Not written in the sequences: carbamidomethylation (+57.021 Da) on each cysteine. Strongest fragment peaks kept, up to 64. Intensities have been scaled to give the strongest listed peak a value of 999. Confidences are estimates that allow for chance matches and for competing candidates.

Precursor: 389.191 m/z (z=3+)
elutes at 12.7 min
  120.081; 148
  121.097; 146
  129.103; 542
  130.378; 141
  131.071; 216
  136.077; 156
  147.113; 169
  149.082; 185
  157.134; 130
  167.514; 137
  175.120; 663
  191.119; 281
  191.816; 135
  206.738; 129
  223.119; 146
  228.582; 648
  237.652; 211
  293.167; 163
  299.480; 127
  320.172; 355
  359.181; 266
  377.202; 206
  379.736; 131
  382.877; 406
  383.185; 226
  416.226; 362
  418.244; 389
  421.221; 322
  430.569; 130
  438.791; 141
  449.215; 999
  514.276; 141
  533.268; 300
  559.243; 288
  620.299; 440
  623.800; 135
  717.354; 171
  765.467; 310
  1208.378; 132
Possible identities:
#1 RYEPSDKDR	99%
Modified residues: none
Elemental formula: C48H76N16O18
Intensity explained: 42%
Backbone bonds with an ion: 6 of 8
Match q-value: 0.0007
Protein's organism: Homo sapiens
Observed mass: 1164.551 Da
Residues whose order the peaks leave open: R1-Y2, K7-D8
Marked peaks:
  120.081; 148 = unknown
  121.097; 146 = unknown
  129.103; 542 = unknown
  130.378; 141 = unknown
  131.071; 216 = unknown
  136.077; 156 = Y immonium
  147.113; 169 = unknown
  149.082; 185 = unknown
  157.134; 130 = unknown
  167.514; 137 = unknown
  175.120; 663 = y1
  191.119; 281 = unknown
  191.816; 135 = unknown
  206.738; 129 = unknown
  223.119; 146 = unknown
  228.582; 648 = unknown
  237.652; 211 = unknown
  293.167; 163 = unknown
  299.480; 127 = unknown
  320.172; 355 = b2
  359.181; 266 = y6++
  377.202; 206 = unknown
  379.736; 131 = unknown
  382.877; 406 = unknown
  383.185; 226 = prec-H2O+++
  416.226; 362 = unknown
  418.244; 389 = y3
  421.221; 322 = a3
  430.569; 130 = unknown
  438.791; 141 = unknown
  449.215; 999 = b3
  514.276; 141 = unknown
  533.268; 300 = y4
  559.243; 288 = unknown
  620.299; 440 = y5
  623.800; 135 = unknown
  717.354; 171 = y6
  765.467; 310 = unknown
  1208.378; 132 = unknown

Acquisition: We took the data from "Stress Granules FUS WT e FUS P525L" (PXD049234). Sampled organism(s): Homo sapiens. Experimental condition: material: stress granule immunoprecipitate; genotype: FUS P525L; treatment: anti-GFP pull-down (GFP-G3BP1); stress: sodium arsenite 0.5 mM. Digestion enzyme: trypsin. Mass spectrometer: Orbitrap Exploris 480. Fragmentation method: HCD.